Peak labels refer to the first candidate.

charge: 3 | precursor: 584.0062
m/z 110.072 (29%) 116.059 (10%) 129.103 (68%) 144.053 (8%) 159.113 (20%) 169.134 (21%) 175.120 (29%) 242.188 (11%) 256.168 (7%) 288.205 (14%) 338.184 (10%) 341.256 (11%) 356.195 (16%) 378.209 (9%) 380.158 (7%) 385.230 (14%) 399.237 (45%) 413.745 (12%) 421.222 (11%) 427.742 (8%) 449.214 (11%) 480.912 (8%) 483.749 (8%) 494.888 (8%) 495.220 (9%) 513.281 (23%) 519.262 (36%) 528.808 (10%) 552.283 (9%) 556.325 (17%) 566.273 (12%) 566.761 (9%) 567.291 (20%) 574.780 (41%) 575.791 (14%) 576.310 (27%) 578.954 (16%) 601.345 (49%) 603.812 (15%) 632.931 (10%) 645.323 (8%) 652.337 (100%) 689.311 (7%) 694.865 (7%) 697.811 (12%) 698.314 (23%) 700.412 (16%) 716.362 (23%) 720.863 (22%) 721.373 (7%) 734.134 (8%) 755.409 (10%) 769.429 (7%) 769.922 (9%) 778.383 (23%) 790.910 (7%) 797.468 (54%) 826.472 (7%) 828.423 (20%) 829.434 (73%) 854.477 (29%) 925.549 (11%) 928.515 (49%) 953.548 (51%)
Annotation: y1 +R 175.120, y6 601.345, y7 +V 700.412, y8 +P 797.468, y8(2+) 399.237, y14(2+) 769.429, b6 755.409, b6(2+) 378.209, b7 +V 854.477, b7(2+) 427.742, b8 +V 953.548, a8 925.549
Top candidate: VLQEREVVPVGGSKPR (prob. 90%)
Theoretical neutral mass: 1748.9897 Da
Intensity explained: 25%
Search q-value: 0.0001
From protein: HTH-type transcriptional regulatory protein TyrR (DEACI_1796, A0A8S0VWR4)
Protein positions: 499-514
Stretches of unproven order: V1-L2, Q3-E6, G11-P15

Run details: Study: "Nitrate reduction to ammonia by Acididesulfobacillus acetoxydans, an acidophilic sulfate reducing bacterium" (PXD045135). The sample is from Acididesulfobacillus acetoxydans. The protease used was trypsin. Recorded with HCD fragmentation (instrument: Orbitrap Exploris 480).